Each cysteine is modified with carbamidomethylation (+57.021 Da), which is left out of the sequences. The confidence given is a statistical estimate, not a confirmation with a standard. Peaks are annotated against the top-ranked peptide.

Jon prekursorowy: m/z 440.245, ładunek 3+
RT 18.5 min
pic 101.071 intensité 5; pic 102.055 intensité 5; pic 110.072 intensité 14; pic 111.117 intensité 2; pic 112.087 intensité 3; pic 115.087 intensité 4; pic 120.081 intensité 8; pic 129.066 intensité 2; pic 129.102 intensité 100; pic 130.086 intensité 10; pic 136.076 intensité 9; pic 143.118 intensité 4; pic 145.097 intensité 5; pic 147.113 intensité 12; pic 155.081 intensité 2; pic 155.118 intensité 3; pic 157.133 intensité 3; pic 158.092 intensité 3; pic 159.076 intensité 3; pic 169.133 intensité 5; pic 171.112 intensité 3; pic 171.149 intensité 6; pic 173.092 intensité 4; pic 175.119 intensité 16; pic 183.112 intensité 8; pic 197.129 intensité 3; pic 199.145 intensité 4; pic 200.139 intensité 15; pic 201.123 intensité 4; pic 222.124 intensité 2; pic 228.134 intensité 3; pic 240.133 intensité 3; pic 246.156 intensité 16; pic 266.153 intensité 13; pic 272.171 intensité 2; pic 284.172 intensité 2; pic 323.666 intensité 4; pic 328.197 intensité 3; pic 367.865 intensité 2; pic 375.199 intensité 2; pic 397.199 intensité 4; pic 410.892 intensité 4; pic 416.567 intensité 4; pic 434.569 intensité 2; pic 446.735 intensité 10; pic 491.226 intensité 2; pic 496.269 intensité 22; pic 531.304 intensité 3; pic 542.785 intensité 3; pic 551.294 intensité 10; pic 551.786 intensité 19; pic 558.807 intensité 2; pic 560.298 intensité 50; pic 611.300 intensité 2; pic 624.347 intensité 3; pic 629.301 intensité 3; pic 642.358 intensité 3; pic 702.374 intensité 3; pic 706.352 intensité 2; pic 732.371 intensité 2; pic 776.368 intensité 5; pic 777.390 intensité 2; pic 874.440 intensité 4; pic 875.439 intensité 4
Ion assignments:
- 560.30: y9++
- 496.27: y8++
- 551.79: y9-NH3++
- 246.16: y2
- 175.12: y1
- 200.14: b2
- 266.15: y4++
- 551.29: y9-H2O++
- 446.74: y7++
- 120.08: imm F
- 183.11: b2-NH3
- 171.15: int VV-CO
- 101.07: imm Q
- 102.06: imm E
- 776.37: y6-NH3
- 416.57: y10+++
- 875.44: y7-NH3
- 323.67: y5++
- 397.20: y6++
- 199.15: int VV
- 328.20: b3
- 228.13: int QV
- 629.30: y5-NH3
- 624.35: y10++
- 112.09: imm R-NH3
- 158.09: y1-NH3
- 531.30: y4
- 375.20: y3
- 434.57: prec-NH3+++
Interpretation: AKQVVFDREAR (99%)
Formula: C57H95N19O17 | Calculated monoisotopic mass: 1317.7153 Da | Intensity explained: 52% | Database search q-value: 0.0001 | Order taken from the database: none

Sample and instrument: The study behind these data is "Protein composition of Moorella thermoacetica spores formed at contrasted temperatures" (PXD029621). Source species: Moorella thermoacetica ATCC 39073. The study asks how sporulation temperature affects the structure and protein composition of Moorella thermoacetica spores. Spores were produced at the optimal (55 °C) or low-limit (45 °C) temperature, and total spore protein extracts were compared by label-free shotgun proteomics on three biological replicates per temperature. Sample conditions: strain: ATCC 39073; material: spores; treatment: sporulation at 55 °C; medium: meat liver agar; extract: total spore protein extract. Digestion was done with trypsin. Mass spectrometer Exactive Plus, fragmentation HCD.